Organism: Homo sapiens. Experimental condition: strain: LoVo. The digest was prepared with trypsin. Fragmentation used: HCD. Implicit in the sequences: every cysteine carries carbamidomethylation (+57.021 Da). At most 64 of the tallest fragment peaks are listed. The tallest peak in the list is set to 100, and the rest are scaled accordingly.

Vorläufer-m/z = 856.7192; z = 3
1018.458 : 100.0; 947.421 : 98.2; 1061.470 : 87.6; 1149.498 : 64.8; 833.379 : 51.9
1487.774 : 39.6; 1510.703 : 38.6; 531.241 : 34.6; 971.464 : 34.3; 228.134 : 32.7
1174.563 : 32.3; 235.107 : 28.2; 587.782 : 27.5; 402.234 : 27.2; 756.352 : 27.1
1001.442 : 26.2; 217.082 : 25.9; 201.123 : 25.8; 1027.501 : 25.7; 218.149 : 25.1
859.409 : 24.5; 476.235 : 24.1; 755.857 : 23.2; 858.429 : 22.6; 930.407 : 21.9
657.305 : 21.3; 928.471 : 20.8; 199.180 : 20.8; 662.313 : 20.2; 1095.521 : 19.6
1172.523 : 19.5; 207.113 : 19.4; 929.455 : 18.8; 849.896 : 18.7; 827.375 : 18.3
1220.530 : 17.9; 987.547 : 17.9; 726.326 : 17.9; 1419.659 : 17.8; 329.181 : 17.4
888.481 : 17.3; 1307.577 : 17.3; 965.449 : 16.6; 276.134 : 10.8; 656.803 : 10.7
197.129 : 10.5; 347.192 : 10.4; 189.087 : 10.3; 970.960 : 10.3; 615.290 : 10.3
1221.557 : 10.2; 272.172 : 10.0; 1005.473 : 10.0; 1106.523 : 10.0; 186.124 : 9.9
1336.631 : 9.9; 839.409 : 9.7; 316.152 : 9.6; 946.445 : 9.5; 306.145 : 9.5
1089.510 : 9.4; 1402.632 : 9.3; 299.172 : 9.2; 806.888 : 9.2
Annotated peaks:
- y2, 218.15
- y3, 347.19
- y4, 476.24
- y5, 662.31
- y7, 833.38
- y8, 947.42
- y9, 1018.46
- y10, 1149.50
- y11, 1220.53
- y12, 1307.58
- b2, 235.11
- b3, 306.15
- b6, 615.29
- b8, 859.41
- b9, 946.45
- b10, 1061.47
- b10^2+, 531.24
- b11, 1174.56
- b11^2+, 587.78
- b14, 1419.66
- y2-17, 201.12
- y3-18, 329.18
- a2, 207.11
- int. LSD, 316.15
Top hit: YAAATHMLSDISSAMANGNWEEAK (0.99)
Formula: C109H166N30O38S2
Calculated mass: 2567.1421 Da
Error: -2.5 ppm
Explained intensity: 52%
Source protein: Fanconi-associated nuclease 1 (FAN1, Q9Y2M0)
Organism: Homo sapiens
Precursor neutral mass: 2567.136 Da
Order taken from the database: Y1-A2, A4-H6, M7-L8, G18-N19, A23-K24